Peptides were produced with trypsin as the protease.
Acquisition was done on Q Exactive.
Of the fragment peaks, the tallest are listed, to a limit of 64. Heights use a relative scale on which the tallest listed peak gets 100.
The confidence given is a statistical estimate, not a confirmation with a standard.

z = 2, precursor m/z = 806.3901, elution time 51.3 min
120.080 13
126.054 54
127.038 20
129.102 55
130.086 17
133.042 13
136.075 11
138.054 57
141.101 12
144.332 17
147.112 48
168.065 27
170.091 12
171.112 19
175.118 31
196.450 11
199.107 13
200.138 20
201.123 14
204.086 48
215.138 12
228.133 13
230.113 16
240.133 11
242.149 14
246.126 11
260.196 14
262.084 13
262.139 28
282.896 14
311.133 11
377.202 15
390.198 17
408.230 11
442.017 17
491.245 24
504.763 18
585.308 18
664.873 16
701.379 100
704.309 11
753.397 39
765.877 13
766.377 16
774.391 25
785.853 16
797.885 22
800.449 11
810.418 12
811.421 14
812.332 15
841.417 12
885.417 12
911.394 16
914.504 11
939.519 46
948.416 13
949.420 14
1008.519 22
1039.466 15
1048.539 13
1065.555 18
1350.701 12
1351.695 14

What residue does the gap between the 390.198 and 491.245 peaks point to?
A difference of 101.047 is observed; it matches threonine (T), residue mass 101.048.

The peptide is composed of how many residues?
A total of 14 residues.

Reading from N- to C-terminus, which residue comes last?
Lysine [K].

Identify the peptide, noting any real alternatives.
NM[Oxidation]EGVQHVPLTQDK
ID confidence: 99%

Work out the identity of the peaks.
y1 (147.11), y2 (262.14), y3 (390.20), y4 (491.25), y6 (701.38), y7 (800.45), y9 (1065.56), y12 (1350.70), b2 (262.08), b7 (812.33), b8 (911.39), y1-H2O (129.10), y1-NH3 (130.09), y9-NH3 (1048.54), precursor-CH4SO²⁺ (774.39), precursor-NH3²⁺ (797.89), y12 iso1 (1351.70)

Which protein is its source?
Proteasome subunit beta (PSMB1, A0A671U3W2), residues 181 to 194.